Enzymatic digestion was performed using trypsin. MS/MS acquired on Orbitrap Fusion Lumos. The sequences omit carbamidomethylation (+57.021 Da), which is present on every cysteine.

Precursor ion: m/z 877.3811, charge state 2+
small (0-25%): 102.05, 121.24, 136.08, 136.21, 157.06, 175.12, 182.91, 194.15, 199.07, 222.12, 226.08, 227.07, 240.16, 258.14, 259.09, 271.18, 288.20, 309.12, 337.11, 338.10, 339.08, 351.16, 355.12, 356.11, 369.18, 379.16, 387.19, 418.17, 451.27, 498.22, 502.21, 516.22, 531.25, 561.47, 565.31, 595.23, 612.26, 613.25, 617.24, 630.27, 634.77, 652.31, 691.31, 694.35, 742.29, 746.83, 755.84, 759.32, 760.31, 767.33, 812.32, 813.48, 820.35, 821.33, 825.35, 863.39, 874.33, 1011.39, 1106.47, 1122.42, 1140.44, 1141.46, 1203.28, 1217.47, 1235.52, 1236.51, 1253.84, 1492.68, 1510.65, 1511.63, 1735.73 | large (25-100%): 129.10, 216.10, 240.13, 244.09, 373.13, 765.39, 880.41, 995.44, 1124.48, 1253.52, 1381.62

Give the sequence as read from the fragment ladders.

The 2+ precursor ion, m/z 877.3811, has neutral mass 1752.748 Da.

y fragments, read from the C-terminus, starting with one water and one proton (19.018):
y2 288.20: +269.18 = maybe L/I + R; order not shown
y3 451.27: +163.07 = Y
y4 565.31: +114.04 = N
y5 694.35: +129.04 = E
y6 765.39: +71.04 = A
y7 880.41: +115.02 = D
y8 995.44: +115.03 = D
y9 1124.48: +129.04 = E
y10 1253.52: +129.04 = E
y11 1381.62: +128.10 = K
y12 1510.65: +129.03 = E
What is left from the last y ion to MH+: 243.10 = maybe D + K, or D + Q, or E + N, or G + W; order not shown

From the N-terminus, the b series, with one proton (1.007) as its origin:
b2 244.09: +243.08 = maybe D + Q, or E + N, or G + W; order not shown
b3 373.13: +129.04 = E
b5 630.27: +257.14 = maybe E + K, or R + T; order not shown
b6 759.32: +129.05 = E
b7 874.33: +115.01 = D

Partial sequence: [gap 243.08]EKEEDDAENY[gap 269.18].

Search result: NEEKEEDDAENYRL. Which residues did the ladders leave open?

The gap of 243.08 is NE, calculated 243.086.
The gap of 269.18 is RL, calculated 269.185.
Peptide mass: 1752.744 Da (calculated).

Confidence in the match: firm, 99%
Ions assigned:
| m/z | ion |
|---|---|
| 1253.52 | y10 |
| 1124.48 | y9 |
| 765.39 | y6 |
| 880.41 | y7 |
| 244.09 | b2 |
| 995.44 | y8 |
| 240.13 | int EK-H2O |
| 1381.62 | y11 |
| 373.13 | b3 |
| 216.10 | a2 |
| 565.31 | y4 |
| 691.31 | y11^2 |
| 1235.52 | y10-H2O |
| 226.08 | b2-H2O |
| 1106.47 | y9-H2O |
| 694.35 | y5 |
| 630.27 | b5 |
| 1236.51 | y10-NH3 |
| 102.05 | imm. E |
| 755.84 | y12^2 |
| 227.07 | b2-NH3 |
| 356.11 | b3-NH3 |
| 387.19 | int EEK |
| 258.14 | int EK |
| 451.27 | y3 |
| 288.20 | y2 |
| 1510.65 | y12 |
| 369.18 | int EEK-H2O |
| 612.26 | b5-H2O |
| 498.22 | y8^2 |
| 613.25 | b5-NH3 |
| 874.33 | b7 |
| 355.12 | b3-H2O |
| 820.35 | y13^2 |
| 271.18 | y2-NH3 |
| 136.08 | imm. Y |
| 742.29 | b6-NH3 |
| 863.39 | y7-NH3 |
| 746.83 | y12-H2O^2 |
| 595.23 | b10^2 |
| 759.32 | b6 |
| 502.21 | int KEED |
| 259.09 | int EE |